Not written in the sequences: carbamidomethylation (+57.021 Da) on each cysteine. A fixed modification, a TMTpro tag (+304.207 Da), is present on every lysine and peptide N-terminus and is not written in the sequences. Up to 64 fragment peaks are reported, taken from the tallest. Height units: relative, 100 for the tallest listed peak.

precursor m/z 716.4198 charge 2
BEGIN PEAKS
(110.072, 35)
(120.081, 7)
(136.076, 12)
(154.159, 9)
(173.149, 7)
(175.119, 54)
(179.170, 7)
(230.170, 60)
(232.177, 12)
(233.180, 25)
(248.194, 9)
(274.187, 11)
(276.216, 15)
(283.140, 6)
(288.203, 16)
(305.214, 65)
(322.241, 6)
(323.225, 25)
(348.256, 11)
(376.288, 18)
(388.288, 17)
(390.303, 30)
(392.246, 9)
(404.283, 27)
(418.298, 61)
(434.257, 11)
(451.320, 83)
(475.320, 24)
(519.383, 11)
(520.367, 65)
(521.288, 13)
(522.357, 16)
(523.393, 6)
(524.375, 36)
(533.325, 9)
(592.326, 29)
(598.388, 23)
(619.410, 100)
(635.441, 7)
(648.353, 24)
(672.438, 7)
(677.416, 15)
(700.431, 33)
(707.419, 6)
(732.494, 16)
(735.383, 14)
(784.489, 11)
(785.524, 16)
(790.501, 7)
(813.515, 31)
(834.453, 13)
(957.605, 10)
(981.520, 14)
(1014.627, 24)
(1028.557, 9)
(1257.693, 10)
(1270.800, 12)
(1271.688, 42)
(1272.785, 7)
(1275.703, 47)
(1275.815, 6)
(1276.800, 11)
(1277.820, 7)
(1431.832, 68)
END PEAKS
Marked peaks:
- 451.320: y1 +K
- 598.388: y2 +F
- 784.489: y4 +SV
- 1028.557: y6 +ED
- 404.283: b1 +V
- 533.325: b2 +E
- 648.353: b3 +D
- 735.383: b4 +S
- 834.453: b5 +V
- 981.520: b6 +F
- 376.288: a1
- 707.419: parent-18^2
- 1431.832: parent
- 120.081: F immonium
- 305.214: whole tag
Rank 1: VEDSVFK (prob. 99%)
PTMs: only the fixed ones; Organism: Python bivittatus; Measured neutral mass: 1430.825 Da

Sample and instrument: The sample was obtained from Python bivittatus. The sample: material: heart ventricle tissue; mixed: pooled feeding timepoints (TMT multiplex). Peptides were produced with trypsin as the protease. Source instrument: Q Exactive HF-X. Charge deconvolution was applied to those fragments whose charge was readable.